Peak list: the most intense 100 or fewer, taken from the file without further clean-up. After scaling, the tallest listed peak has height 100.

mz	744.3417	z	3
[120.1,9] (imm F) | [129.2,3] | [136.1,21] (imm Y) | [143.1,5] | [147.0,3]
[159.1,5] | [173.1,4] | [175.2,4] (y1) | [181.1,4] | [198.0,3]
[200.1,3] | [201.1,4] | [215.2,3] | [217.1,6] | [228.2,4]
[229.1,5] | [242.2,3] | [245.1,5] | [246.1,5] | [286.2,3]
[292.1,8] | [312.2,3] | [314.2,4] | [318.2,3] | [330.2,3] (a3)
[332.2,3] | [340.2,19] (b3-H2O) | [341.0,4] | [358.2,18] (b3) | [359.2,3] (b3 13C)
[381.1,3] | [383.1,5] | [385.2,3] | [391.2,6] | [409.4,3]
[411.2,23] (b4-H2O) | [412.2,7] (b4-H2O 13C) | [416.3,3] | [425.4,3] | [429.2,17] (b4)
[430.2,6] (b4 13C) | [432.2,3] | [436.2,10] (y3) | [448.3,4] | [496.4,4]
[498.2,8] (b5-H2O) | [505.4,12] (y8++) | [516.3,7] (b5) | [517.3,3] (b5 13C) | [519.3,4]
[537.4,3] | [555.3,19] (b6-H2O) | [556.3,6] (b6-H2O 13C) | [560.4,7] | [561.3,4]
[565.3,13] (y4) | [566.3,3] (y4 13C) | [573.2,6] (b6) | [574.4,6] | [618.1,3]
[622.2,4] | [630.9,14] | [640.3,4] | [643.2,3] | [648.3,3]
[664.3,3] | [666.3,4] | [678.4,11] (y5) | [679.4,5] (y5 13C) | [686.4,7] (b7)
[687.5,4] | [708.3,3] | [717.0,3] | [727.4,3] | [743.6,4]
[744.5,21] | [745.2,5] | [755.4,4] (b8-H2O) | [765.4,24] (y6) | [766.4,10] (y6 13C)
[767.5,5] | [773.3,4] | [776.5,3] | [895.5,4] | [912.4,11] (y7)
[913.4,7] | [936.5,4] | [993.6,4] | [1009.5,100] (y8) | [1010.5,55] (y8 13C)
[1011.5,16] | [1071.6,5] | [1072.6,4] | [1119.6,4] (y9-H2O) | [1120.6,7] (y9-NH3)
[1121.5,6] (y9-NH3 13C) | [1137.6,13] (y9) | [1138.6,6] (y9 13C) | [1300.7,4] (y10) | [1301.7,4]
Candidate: C(pyrocam)LTASGISGTYQPFSLETC(cam)R
How sure: 35%
Observed mass: 2230.003 Da

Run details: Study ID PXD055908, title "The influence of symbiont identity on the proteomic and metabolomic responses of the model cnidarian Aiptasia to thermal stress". Organism of origin: Exaiptasia diaphana. Sample details: material: host tissue fraction (symbionts removed). Proteins were digested with trypsin. The mass spectrometer used was Orbitrap Fusion Lumos, with HCD as the fragmentation method. Expect fragment mass errors of up to 0.5 m/z.